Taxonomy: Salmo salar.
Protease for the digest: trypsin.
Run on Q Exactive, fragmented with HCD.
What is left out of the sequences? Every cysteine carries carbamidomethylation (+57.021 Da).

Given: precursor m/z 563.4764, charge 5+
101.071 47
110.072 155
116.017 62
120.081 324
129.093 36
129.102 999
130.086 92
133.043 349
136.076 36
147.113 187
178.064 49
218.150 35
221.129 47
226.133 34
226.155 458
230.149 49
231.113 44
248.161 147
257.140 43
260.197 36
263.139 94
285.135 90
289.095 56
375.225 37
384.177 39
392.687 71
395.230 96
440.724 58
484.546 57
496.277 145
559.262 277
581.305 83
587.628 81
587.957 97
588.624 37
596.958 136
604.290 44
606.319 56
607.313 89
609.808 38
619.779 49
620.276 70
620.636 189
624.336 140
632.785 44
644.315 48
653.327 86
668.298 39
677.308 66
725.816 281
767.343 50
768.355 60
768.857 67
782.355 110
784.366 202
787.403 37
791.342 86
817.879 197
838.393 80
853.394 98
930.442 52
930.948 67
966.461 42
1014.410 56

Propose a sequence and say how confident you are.
PKPDGLSEHYDIHADIAAVCQTFTK, probability 99%

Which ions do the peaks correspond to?
101.071,imm Q
110.072,imm H
120.081,imm F
129.102,y1-H2O
130.086,y1-NH3
133.043,imm C(cam)
136.076,imm Y
147.113,y1
226.155,b2
230.149,y2-H2O
248.161,y2
289.095,internal-CQ
384.177,y6-NH3 2+
392.687,y6 2+
395.230,y3
496.277,y4
559.262,b15 3+
596.958,b16 3+
606.319,y5-H2O
607.313,y5-NH3
620.636,b17 3+
624.336,y5
644.315,b18 3+
767.343,y6-NH3
784.366,y6
838.393,b15 2+
930.442,b17 2+
930.948,b17 2+ 13C

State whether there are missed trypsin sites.
Zero missed sites.

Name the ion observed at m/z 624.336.
The peak at m/z 624.336 belongs to y5, i.e. the last 5 residues (QTFTK), charge 1+.